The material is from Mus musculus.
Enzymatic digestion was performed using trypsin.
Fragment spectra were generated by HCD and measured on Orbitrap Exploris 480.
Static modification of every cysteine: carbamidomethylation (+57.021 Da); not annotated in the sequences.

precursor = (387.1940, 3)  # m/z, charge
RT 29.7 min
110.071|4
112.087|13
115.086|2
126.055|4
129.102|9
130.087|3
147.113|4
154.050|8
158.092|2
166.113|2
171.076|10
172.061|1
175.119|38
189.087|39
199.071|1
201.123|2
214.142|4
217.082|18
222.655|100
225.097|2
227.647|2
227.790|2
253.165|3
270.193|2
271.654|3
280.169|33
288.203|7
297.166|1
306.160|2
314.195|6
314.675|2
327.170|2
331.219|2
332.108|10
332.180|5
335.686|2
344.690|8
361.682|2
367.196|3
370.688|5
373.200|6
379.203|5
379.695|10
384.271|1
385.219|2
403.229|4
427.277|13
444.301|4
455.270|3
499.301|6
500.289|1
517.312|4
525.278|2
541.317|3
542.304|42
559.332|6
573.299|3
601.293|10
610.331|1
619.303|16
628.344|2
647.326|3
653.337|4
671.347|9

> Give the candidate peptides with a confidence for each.
LDNEEDRLR
Confidence: high

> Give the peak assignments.
  175.119 y1+
  288.203 y2+
  444.301 y3+
  222.655 y3++
  559.332 y4+
  280.169 y4++
  344.690 y5++
  158.092 y1-NH3+
  270.193 y2-H2O+
  427.277 y3-NH3+
  214.142 y3-NH3++
  541.317 y4-H2O+
  542.304 y4-NH3+
  271.654 y4-NH3++
  671.347 y5-NH3+
  335.686 y5-H2O++
  201.123 a2+
  385.219 int DRL
  112.087 imm R-NH3

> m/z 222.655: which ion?
The m/z 222.655 peak is y3++, meaning the last 3 residues (RLR), charge 2+.

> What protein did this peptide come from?
G protein-coupled receptor kinase 3 (Grk3, Q3UYH7), residues 95 to 103.